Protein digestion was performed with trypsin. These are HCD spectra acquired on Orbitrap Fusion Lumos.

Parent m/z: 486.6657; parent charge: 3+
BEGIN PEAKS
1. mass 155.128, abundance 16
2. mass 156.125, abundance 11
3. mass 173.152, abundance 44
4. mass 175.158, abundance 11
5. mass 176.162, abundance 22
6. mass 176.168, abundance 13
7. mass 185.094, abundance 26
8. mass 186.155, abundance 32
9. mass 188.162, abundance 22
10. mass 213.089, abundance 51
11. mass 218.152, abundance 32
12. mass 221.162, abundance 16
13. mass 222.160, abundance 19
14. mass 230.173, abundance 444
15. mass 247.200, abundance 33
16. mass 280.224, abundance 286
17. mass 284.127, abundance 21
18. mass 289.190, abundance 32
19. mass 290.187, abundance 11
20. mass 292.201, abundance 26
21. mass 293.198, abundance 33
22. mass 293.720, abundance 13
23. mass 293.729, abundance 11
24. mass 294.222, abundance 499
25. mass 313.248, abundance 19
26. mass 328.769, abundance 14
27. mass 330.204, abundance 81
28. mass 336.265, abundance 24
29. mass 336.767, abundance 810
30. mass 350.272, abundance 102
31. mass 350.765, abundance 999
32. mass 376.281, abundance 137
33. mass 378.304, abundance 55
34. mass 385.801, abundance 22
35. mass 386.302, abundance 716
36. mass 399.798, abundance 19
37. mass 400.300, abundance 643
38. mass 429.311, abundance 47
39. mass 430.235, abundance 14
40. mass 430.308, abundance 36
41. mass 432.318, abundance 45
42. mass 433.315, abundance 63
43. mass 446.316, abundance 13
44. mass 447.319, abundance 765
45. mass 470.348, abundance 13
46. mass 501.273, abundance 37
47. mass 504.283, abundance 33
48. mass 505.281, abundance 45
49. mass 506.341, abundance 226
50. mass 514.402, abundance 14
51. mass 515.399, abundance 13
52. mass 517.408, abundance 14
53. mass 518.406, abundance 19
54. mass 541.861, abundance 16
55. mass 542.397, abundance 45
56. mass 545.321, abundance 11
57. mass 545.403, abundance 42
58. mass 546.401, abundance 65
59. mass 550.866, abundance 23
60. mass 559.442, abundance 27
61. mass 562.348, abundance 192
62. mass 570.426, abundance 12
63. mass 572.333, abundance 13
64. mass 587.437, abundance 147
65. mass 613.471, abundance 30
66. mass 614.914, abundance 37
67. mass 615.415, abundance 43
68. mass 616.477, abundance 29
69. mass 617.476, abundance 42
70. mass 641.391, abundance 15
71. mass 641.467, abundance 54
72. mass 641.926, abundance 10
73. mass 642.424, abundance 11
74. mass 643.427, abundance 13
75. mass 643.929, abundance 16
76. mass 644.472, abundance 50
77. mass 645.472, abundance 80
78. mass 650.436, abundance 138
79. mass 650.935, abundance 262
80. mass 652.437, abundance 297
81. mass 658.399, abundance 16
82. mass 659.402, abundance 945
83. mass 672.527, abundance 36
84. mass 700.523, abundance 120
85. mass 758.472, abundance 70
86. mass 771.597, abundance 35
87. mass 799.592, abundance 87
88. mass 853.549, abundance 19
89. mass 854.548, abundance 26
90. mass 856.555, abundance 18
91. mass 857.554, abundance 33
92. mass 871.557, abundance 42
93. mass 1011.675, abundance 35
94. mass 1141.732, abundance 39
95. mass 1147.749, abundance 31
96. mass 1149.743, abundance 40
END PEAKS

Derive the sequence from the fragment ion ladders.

The precursor ion (m/z 486.6657, charge 3+) has a neutral mass of 1456.975 Da.

For the y series, read from the C-terminus and start from water plus a proton (19.018):
y1 376.281: +357.263 = K(+229.16)
y2 447.319: +71.038 = A
y3 562.348: +115.029 = D
y4 659.402: +97.054 = P
y5 758.472: +99.070 = V
y6 871.557: +113.085 = L/I
From the last y ion to the intact peptide (MH+): 586.43 = K(+229.16) with the terminal +229.16

From a start of one proton (1.007), the b ions read from the N-terminal end:
b1 587.437: +586.430 = K(+229.16) with the terminal +229.16
b2 700.523: +113.086 = L/I
b3 799.592: +99.069 = V
b5 1011.675: +212.083 = a gap (could be D + P, in either order)
Step from the last b ion to MH+ less water: 428.30 = a gap (could be A + K(+229.16), in either order)

The matched peptide reads (tmt)-K(tmt)LVPDAK(tmt) and has a calculated mass of 1456.959 Da. The steps do not tell L from I, so the letters chosen there are not shown by the ladders.

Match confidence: almost certain, 99%
Interpreted peaks:
- 185.09: int(PD-CO)
- 213.09: int(PD)
- 230.17: tag ion
- 284.13: int(PDA)
- 294.22: b1++
- 330.20: y4++
- 350.77: b2++
- 376.28: y1
- 400.30: b3++
- 429.31: y2-H2O
- 447.32: y2
- 506.34: b5++
- 541.86: b6++
- 545.32: y3-NH3
- 559.44: a1
- 562.35: y3
- 587.44: b1
- 641.39: y4-H2O
- 659.40: y4
- 672.53: a2
- 700.52: b2
- 758.47: y5
- 771.60: a3
- 799.59: b3
- 853.55: y6-H2O
- 871.56: y6
- 1011.68: b5